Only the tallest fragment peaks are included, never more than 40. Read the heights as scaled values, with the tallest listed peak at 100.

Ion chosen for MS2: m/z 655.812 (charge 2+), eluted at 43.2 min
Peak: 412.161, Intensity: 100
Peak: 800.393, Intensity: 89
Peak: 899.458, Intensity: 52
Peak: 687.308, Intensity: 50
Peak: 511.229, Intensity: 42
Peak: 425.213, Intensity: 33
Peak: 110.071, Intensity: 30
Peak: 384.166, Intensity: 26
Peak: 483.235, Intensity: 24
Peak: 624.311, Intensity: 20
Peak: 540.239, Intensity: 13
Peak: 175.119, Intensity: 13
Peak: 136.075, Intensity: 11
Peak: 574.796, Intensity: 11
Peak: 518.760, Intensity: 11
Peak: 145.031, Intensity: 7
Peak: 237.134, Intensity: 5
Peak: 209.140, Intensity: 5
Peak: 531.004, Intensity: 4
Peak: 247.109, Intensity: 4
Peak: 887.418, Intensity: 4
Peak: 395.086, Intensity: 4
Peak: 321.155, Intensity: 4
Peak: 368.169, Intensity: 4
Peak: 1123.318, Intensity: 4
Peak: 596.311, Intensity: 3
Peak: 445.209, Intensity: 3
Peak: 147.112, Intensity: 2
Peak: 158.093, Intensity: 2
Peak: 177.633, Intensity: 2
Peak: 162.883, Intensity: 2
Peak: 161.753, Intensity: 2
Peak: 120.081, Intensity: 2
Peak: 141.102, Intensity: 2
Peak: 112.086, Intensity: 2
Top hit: (pyro)-QYHVLFDSYR
Estimated probability: 0.99
PTMs: cyclisation to pyroglutamate on the N-terminus
Chemical formula: C62H83N15O17
Monoisotopic mass: 1309.6091 Da
Share of listed intensity explained: 91%
Bond coverage: 7 of 9
Protein match: N-acetylglucosamine-1-phosphotransferase subunits alpha/beta (GNPTAB, Q3T906)
Protein positions: 48-57
Protein's organism: Homo sapiens
Annotation: H immonium (110.071); R-NH3 immonium (112.086); F immonium (120.081); Y immonium (136.075); y1-NH3 (158.093); y1 (175.119); internal HV-CO (209.140); internal HV (237.134); a2 (247.109); y2-NH3 (321.155); a3 (384.166); b3 (412.161); y3 (425.213); a4 (483.235); b4 (511.229); y8^2 (518.760); y4 (540.239); b5 (624.311); y5 (687.308); y6 (800.393); y7 (899.458)

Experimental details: Sample: Homo sapiens. MS/MS fragmentation: HCD.